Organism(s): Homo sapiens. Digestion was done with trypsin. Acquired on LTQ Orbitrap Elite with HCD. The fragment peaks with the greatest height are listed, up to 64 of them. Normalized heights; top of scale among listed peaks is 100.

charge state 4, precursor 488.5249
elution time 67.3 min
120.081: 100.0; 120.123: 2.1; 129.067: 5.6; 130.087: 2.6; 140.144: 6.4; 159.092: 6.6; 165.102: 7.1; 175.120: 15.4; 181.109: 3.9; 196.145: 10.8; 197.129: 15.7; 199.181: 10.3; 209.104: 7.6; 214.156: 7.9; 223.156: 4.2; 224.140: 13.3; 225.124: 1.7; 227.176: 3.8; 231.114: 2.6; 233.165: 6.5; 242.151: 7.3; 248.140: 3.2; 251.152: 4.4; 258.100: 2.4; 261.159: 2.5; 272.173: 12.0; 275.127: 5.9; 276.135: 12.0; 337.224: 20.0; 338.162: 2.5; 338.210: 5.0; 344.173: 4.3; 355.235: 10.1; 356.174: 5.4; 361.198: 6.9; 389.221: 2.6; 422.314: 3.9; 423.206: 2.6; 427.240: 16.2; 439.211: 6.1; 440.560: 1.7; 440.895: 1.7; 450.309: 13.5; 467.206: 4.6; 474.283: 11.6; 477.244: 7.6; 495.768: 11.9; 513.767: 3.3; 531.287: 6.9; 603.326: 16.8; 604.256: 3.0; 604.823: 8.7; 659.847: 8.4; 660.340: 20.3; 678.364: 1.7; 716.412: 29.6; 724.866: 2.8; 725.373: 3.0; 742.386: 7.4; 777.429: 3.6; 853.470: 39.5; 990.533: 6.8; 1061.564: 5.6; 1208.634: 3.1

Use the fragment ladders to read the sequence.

Converting the precursor at m/z 488.5249 (4+) to neutral mass gives 1950.070 Da.

y ladder from the C-terminus, baseline water + proton = 19.018:
y1 175.120: +156.102 = R
y2 361.198: +186.078 = W
y3 474.283: +113.085 = L/I
y4 603.326: +129.043 = E
y5 716.412: +113.086 = L/I
y6 853.470: +137.058 = H
y7 990.533: +137.063 = H
y8 1061.564: +71.031 = A
y9 1208.634: +147.070 = F
Taking the last y ion from MH+ leaves 742.44 = an unread stretch

Here is the b series, read from the N-terminus and starting from a proton (1.007):
b2 242.151: +241.144 = a gap (could be L/I + Q, in either order)
b3 355.235: +113.084 = L/I

b 355.235 plus y 1208.634 differs from the neutral mass plus two protons by 388.22 = an unread stretch

Reading, N- to C-terminus: [241.144]L[388.22]FAHHLELWR (unresolved stretches are given as masses). Each L may be isoleucine.

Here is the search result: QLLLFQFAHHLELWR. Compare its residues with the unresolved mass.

241.144: QL, 241.143 by calculation
388.22: LFQ, 388.211 by calculation
Calculated mass 1950.063 Da; observed 1950.070 Da.

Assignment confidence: very high, 99%
Fragment ions:
120.081 → imm. F
159.092 → imm. W
175.120 → y1
181.109 → int(AH-CO)
199.181 → int(LL-CO)
209.104 → int(AH)
214.156 → a2
223.156 → int(HL-CO)
224.140 → b2-H2O
225.124 → b2-NH3
227.176 → int(LL)
233.165 → int(LF-CO)
242.151 → b2
248.140 → int(FQ-CO)
251.152 → int(HL)
261.159 → int(LF)
275.127 → int(HH)
276.135 → int(FQ)
337.224 → b3-H2O
338.210 → b3-NH3
344.173 → y2-NH3
355.235 → b3
356.174 → int(FAH)
361.198 → y2
389.221 → int(LFQ)
423.206 → int(FQF)
427.240 → y6++
450.309 → b4-H2O
474.283 → y3
495.768 → y7++
531.287 → y8++
603.326 → y4
604.823 → y9++
659.847 → y10-H2O++
660.340 → y10-NH3++
716.412 → y5
742.386 → y11++
853.470 → y6
990.533 → y7
1061.564 → y8
1208.634 → y9